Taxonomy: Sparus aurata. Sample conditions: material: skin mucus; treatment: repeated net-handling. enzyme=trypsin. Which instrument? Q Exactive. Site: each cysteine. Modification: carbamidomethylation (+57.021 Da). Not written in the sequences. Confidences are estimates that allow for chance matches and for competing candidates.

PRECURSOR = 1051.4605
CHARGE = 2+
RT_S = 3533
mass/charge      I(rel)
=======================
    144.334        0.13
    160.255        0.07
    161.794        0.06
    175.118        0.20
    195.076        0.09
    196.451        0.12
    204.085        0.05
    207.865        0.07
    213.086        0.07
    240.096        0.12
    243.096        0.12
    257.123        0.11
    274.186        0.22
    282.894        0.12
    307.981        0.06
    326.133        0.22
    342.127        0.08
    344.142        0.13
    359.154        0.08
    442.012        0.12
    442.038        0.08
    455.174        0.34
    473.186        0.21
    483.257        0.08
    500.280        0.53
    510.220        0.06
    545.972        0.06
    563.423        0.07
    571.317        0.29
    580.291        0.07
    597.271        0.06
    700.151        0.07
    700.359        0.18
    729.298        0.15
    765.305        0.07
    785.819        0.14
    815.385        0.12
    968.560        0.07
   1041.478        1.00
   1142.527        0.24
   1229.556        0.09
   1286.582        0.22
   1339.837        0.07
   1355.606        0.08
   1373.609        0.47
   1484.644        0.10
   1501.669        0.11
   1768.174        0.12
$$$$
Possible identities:
1. (ac)-AETEQQSGSTPEDEAPEVR 0.99
PTMs: acetylation on the N-terminus | Elemental formula: C84H132N24O39 | Error: -0.9 ppm | Bonds covered: 15 of 18 | Organism: Sparus aurata | Measured neutral mass: 2100.906 Da
Peak annotations:
175.118	y1
274.186	y2
500.280	y4
571.317	y5
700.359	y6
815.385	y7
1041.478	y9
1142.527	y10
1229.556	y11
1286.582	y12
1373.609	y13
1501.669	y14
243.096	b2
344.142	b3
473.186	b4
729.298	b6
483.257	y4-NH3
1355.606	y13-H2O
1484.644	y14-NH3
326.133	b3-H2O
455.174	b4-H2O
257.123	internal QQ
342.127	internal PED
359.154	internal TEQ